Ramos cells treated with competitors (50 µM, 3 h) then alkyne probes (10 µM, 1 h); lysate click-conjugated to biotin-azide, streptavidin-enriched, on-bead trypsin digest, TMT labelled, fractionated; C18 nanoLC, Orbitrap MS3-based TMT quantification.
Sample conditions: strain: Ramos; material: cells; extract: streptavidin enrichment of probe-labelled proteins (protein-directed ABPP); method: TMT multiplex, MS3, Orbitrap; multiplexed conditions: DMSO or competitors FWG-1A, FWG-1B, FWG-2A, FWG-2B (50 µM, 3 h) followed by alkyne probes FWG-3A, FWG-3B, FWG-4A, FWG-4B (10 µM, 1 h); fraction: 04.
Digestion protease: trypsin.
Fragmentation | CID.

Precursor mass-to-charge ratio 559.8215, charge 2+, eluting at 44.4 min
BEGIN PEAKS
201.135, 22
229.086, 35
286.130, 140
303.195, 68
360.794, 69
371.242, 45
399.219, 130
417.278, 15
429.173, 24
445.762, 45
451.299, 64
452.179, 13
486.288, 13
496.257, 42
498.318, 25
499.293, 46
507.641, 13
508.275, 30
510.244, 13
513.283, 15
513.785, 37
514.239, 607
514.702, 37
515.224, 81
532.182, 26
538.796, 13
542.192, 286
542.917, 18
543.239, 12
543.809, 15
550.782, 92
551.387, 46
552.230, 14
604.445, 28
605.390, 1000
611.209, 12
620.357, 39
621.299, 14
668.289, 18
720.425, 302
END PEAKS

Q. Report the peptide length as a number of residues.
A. Its length is 8 residues.

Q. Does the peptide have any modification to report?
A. Modified: yes (a TMTpro tag on K8).

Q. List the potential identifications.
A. DLGLDPGK[+304.2071]
Probability correct: 0.95

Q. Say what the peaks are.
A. [(286.13, "b3"), (399.22, "b4"), (445.76, "y6++"), (451.30, "y1"), (496.26, "b5-H2O"), (514.24, "b5"), (605.39, "y3"), (720.43, "y4")]